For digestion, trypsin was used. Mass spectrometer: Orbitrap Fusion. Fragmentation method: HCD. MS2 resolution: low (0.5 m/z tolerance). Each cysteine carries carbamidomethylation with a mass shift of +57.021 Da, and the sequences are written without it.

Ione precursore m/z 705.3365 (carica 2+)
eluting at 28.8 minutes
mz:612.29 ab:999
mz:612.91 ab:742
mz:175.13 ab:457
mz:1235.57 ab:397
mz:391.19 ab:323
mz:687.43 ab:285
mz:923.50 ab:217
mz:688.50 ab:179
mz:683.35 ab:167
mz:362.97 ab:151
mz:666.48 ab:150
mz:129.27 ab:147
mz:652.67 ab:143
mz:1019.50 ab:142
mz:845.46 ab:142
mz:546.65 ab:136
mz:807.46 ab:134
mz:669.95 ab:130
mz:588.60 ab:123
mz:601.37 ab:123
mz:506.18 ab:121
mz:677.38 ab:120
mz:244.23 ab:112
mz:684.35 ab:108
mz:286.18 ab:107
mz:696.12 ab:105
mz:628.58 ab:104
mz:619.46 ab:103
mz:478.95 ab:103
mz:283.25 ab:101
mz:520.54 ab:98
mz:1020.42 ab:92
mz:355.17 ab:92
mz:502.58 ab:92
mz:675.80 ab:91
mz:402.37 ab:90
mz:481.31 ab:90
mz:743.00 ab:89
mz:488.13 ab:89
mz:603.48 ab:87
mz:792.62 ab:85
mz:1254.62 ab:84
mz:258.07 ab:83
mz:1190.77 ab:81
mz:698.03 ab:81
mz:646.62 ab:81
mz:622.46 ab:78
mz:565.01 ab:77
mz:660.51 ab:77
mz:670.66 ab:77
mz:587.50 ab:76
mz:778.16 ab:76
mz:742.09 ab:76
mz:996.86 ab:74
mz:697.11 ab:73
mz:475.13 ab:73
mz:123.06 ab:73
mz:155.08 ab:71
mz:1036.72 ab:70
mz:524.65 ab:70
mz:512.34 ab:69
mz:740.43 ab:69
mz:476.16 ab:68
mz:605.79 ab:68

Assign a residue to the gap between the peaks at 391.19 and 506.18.
The spacing of 114.99 matches aspartate (D), whose residue mass is 115.03.

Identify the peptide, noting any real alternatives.
1) ADVAIYRDDTDR	high

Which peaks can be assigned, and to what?
- 175.13: y1
- 258.07: a3
- 286.18: b3
- 391.19: y3
- 488.13: y4-H2O
- 506.18: y4
- 603.48: y10-H2O++
- 612.29: y10++
- 669.95: y11++
- 1019.50: b9
- 1020.42: b9 13C
- 1235.57: b11

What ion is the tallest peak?
The peak at m/z 612.29 is y10++: the last 10 residues (VAIYRDDTDR), charge 2+.

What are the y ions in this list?
y1, y3, y4, y10 and y11.

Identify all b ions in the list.
b3, b9 and b11.

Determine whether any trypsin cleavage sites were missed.
1 skipped, after R7.